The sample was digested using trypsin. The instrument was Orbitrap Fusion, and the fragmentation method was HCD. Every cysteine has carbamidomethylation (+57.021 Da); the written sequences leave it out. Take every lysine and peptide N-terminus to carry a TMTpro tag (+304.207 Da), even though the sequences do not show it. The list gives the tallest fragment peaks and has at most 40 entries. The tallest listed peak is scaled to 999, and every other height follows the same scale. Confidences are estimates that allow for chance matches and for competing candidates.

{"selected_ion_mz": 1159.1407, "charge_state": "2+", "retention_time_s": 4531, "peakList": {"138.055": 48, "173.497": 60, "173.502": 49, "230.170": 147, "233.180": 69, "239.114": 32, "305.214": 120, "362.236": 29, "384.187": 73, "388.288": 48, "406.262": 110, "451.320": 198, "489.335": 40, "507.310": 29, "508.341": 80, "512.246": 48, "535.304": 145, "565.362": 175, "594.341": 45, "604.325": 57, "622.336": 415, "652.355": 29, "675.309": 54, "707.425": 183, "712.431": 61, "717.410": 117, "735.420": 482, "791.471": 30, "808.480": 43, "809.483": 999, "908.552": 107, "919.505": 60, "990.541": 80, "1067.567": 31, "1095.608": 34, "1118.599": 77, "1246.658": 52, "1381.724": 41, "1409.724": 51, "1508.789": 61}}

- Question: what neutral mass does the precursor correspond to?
  Computed: 2316.267 Da. Method: (m/z − 1.00728) × 2.

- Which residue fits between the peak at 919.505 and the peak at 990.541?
  Difference 71.036, in line with alanine (A) (residue mass 71.037).

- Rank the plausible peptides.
  TESLPSAQQYVPFGGK
Confidence in the match: secure, 99%

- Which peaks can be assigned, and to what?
  m/z 451.320: y1
m/z 508.341: y2
m/z 565.362: y3
m/z 712.431: y4
m/z 809.483: y5
m/z 908.552: y6
m/z 406.262: b1
m/z 535.304: b2
m/z 622.336: b3
m/z 735.420: b4
m/z 919.505: b6
m/z 990.541: b7
m/z 1118.599: b8
m/z 1246.658: b9
m/z 1409.724: b10
m/z 1508.789: b11
m/z 604.325: b3-H2O
m/z 717.410: b4-H2O
m/z 507.310: a2
m/z 594.341: a3
m/z 707.425: a4
m/z 1381.724: a10
m/z 384.187: int PSAQ
m/z 512.246: int PSAQQ
m/z 675.309: int PSAQQY
m/z 305.214: tag ion

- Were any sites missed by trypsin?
  No site was missed.

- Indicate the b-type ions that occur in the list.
  b1, b2, b3, b4, b6, b7, b8, b9, b10 and b11.

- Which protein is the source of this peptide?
  TIAM Rac1 associated GEF 1 (Tiam1, A0ABK0LCY7), residues 1423 to 1438 (shared; other genes: 1).